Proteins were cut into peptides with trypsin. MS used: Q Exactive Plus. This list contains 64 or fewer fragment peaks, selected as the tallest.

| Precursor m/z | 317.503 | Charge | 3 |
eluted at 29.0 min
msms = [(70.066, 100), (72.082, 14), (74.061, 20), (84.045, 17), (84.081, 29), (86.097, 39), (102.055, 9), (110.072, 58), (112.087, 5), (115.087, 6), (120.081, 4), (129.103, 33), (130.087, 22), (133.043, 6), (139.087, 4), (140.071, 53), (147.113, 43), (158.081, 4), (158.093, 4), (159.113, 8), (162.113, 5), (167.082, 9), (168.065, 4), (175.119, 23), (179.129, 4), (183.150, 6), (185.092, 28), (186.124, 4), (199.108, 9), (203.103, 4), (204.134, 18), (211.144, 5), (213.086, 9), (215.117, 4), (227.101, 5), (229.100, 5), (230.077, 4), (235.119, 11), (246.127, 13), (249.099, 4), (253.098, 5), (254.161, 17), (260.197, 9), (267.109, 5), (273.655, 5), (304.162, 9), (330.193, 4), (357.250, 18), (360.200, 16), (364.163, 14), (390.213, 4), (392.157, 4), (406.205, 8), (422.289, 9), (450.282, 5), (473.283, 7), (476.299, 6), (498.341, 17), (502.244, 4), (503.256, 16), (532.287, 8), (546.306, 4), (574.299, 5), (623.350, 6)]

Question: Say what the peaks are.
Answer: y1 +K 147.11, y1^2 74.06, y2 +L 260.20, y3 +P 357.25, y3^2 179.13, y5 +EH 623.35, y1-H2O 129.10, y1-NH3 130.09, y4-H2O 476.30, b2-H2O 213.09, a1 102.06, a2 203.10, int(PL-CO) 183.15, int(TP) 199.11, int(PL) 211.14, int(PE) 227.10, int(HP) 235.12, int(EH-H2O) 249.10, int(EH) 267.11, int(PEH) 364.16, int(PEHPL) 574.30, Imm-P 70.07, Imm-E-H2O 84.05, Imm-K-NH3 84.08, Imm-L/I 86.10, Imm-H 110.07

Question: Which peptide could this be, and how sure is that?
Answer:
1. ETPEHPLK | very strong

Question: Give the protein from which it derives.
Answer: Cell cycle and apoptosis regulator protein 2 (Ccar2, Q8VDP4), residues 337 to 344.